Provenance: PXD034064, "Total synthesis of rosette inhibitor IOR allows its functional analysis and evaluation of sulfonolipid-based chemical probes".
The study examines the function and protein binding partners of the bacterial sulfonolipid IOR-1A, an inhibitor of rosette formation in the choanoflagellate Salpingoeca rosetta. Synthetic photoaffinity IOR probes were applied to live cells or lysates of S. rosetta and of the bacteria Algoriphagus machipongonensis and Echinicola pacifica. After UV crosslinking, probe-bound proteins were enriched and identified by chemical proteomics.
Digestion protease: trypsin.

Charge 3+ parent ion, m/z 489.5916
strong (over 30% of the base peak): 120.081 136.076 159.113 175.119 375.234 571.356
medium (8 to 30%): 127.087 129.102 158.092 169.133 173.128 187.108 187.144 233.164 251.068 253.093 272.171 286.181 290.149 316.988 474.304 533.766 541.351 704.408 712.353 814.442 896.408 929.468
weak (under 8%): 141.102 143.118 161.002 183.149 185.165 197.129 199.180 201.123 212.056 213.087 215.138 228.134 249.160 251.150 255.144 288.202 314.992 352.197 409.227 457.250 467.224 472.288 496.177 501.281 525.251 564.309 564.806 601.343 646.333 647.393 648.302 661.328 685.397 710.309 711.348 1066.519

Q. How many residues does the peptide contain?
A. Number of residues: 13.

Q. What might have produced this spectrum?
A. {"SVTIHDENPVSLR": "very strong"}

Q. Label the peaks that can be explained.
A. y1 175.119, y2 288.202, y3 375.234, y4 474.304, y5 571.356, y5++ 286.181, y6 685.397, y7 814.442, y8 929.468, y9 1066.519, y9++ 533.766, b2 187.108, b8 896.408, y1-NH3 158.092, y9-NH3++ 525.251, a2 159.113, PV-CO internal 169.133, VT-CO internal 173.128, TI-CO internal 187.144, PV internal 197.129, VT internal 201.123, TI internal 215.138, IH internal 251.150, HD internal 253.093, TIH internal 352.197, TIHD internal 467.224, HDEN internal 496.177

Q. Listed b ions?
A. b2 and b8.

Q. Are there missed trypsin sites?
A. None were missed.

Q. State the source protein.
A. E1 ubiquitin-activating enzyme (PTSG_07623, F2UHA7, Salpingoeca rosetta), residues 62 to 74.

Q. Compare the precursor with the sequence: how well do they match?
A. +0.3 ppm, based on a calculated m/z of 489.5914.